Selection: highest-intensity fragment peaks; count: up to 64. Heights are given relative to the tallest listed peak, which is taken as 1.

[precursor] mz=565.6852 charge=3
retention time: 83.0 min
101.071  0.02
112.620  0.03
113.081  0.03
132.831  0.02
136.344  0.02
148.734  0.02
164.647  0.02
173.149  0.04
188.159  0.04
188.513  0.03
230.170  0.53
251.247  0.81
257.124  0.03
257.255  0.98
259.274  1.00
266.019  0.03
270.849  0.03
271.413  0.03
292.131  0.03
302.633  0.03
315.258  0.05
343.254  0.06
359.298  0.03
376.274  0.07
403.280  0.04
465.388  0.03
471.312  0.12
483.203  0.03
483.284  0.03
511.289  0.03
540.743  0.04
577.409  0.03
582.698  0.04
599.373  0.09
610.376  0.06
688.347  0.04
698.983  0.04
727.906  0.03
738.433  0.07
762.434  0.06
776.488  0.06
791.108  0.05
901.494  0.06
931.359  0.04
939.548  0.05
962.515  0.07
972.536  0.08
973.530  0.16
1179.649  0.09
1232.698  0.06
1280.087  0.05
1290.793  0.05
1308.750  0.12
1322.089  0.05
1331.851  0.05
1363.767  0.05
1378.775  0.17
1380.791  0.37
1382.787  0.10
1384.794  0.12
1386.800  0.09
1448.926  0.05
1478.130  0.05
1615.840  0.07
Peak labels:
- y1+ +K[TMT6plex], 376.274
- b1+ +[TMT6plex]-L, 343.254
- b2+ +Q, 471.312
- b3+ +Q, 599.373
- b4+ +Y, 762.434
- b6+ +AE, 962.515
- a1+, 315.258
- imm Q, 101.071
- intact tag, 230.170
Peptide: [TMT6plex]-LQQYAEK[TMT6plex]K[TMT6plex]
Chance of being right: 90%
Chemical formula: C69[13C]12H134N15[15N]3O20
Theoretical neutral mass: 1694.0335 Da
Explained intensity: 16%
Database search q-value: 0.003
Protein match: Elongation factor 1-beta (MGAL_10B089654, A0A8B6H785)
Location: 143-150
Measured neutral mass: 1694.034 Da
Order not shown by the fragments: A5-E6

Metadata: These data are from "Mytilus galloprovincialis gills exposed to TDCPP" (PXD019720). Material from Mytilus galloprovincialis was analysed. Sample conditions: run type: fraction series; material: gills; mixed conditions: control, solvent control (acetone) and TDCPP 10 µg/L at 7 and 28 days; extract: high pH reversed-phase peptide fraction; fraction: fraction 6. The proteins were cleaved with trypsin. The spectra were recorded on LTQ Orbitrap Elite.